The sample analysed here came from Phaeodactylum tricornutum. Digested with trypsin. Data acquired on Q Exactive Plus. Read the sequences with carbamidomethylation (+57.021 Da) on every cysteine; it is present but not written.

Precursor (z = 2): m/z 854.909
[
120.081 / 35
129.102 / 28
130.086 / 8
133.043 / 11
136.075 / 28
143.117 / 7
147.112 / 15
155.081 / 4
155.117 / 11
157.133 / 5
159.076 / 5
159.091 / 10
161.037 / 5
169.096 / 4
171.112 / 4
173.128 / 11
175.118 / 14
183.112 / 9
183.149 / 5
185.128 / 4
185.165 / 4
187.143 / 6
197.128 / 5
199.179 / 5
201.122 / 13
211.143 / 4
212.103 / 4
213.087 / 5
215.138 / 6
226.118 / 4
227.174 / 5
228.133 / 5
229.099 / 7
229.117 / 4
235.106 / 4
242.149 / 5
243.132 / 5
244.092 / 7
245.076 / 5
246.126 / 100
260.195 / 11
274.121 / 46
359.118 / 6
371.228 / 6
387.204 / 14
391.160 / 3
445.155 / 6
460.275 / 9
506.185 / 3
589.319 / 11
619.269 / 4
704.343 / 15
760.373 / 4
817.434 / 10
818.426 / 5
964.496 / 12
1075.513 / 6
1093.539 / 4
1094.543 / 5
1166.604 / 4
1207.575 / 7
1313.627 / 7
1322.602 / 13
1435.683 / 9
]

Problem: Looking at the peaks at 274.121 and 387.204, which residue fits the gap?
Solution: The distance between the peaks is 113.083, which fits the residue mass of leucine or isoleucine (L/I), 113.084.

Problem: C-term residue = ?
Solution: Residue: lysine (K).

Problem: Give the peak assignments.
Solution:
147.112: y1
260.195: y2
460.275: y4
589.319: y5
704.343: y6
817.434: y7
964.496: y8
1093.539: y9
1207.575: y10
1322.602: y11
1435.683: y12
274.121: b2
387.204: b3
129.102: y1-H2O
130.086: y1-NH3
371.228: y3-H2O
1075.513: y9-H2O
133.043: a1
246.126: a2
199.179: LL-CO internal
201.122: LD-CO internal
215.138: EI-CO internal
227.174: LL internal
229.117: LD internal
243.132: EI internal
244.092: NE internal
245.076: DE internal
359.118: DNE internal
391.160: NEF internal
445.155: DEAE internal
506.185: DNEF internal
120.081: F immonium
1094.543: y9 isotope

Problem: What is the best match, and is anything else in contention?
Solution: CLLDNEFIDEAEIK (confidence 99%)

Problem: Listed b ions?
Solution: b2 and b3.

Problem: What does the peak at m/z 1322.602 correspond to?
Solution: m/z 1322.602 represents y11, namely the last 11 residues (DNEFIDEAEIK), charge 1+.

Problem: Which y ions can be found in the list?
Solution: y1, y2, y4, y5, y6, y7, y8, y9, y10, y11 and y12.